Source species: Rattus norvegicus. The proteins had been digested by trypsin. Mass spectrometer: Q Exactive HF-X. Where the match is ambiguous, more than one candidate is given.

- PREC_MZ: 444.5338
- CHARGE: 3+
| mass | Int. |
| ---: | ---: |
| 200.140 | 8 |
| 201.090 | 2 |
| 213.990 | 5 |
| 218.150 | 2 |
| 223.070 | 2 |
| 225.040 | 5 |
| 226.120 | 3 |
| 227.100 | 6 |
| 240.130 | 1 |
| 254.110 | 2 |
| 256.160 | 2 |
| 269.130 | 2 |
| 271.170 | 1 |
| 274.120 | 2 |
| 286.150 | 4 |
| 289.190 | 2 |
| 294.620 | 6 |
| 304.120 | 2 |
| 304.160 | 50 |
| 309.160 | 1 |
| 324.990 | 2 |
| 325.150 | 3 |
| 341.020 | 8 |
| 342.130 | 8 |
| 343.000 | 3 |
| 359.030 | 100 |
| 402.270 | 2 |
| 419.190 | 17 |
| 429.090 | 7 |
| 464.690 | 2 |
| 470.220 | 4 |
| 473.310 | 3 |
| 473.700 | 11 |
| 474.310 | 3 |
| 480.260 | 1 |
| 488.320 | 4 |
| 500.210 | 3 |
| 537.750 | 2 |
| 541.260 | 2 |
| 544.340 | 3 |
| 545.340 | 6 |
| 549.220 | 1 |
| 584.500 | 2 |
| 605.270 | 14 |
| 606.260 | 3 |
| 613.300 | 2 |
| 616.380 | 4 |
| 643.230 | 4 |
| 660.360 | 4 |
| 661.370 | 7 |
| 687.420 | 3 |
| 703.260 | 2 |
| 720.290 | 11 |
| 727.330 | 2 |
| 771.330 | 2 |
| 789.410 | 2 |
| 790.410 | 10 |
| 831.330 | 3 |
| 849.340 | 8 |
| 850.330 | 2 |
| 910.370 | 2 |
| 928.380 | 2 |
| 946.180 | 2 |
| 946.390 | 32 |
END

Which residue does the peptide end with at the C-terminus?
Residue: arginine (R).

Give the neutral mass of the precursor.
A neutral mass of 1330.580 Da follows from (m/z − 1.00728) × 3.

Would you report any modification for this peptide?
Nope.

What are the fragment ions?
  201.090 y3-18(2+)
  286.150 y2-18
  294.620 y4-17(2+)
  304.160 y2
  342.130 int(PED)
  419.190 y3
  464.690 y7-18(2+)
  473.700 y7(2+)
  537.750 y8(2+)
  605.270 y4
  703.260 y5-17
  720.290 y5
  727.330 b7
  831.330 y6-18
  849.340 y6
  928.380 y7-18
  946.390 y7

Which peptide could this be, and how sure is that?
1. DAAKPEDWDER - high

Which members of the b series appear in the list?
b7.

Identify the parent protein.
Calreticulin (Calr, P18418), residues 212 to 222.

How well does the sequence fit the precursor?
That is an error of +0.5 ppm, since the calculated m/z is 444.5336.

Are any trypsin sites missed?
No missed sites.